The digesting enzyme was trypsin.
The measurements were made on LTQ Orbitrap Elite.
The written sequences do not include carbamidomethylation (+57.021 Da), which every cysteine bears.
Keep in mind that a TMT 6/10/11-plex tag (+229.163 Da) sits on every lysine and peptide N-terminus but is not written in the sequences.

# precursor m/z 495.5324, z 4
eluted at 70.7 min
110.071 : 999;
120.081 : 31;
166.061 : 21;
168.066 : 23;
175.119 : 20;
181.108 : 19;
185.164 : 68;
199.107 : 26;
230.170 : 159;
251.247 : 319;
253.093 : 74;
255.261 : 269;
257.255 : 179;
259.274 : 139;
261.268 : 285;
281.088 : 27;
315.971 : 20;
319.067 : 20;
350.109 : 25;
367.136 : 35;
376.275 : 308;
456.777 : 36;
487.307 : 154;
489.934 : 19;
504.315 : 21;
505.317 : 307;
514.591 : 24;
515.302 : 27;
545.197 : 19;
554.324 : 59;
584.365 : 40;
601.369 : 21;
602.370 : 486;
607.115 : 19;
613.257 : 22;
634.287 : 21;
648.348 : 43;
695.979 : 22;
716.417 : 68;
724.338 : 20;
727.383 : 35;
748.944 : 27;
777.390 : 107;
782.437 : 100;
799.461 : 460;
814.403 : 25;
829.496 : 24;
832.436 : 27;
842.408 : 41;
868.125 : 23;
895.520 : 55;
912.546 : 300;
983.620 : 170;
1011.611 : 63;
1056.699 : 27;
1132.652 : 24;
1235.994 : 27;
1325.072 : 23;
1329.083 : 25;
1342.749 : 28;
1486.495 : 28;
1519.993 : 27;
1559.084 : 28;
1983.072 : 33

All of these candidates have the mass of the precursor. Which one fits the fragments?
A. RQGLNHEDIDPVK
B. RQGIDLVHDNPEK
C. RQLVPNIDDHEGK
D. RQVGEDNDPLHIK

B
A count of matched b and y ions gives 2 for A, 9 for B, 1 for C and 2 for D.

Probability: 0.99
Matched peaks:
  110.07 imm. H
  230.17 tag ion
  253.09 int(HD)
  367.14 int(HDN)
  376.28 y1
  456.78 b6++
  487.31 y2-H2O
  505.32 y2
  554.32 b3-NH3
  584.37 y3-H2O
  602.37 y3
  648.35 y9++
  716.42 y4
  782.44 b5-NH3
  799.46 b5
  895.52 b6-NH3
  912.55 b6
  983.62 a7
  1011.61 b7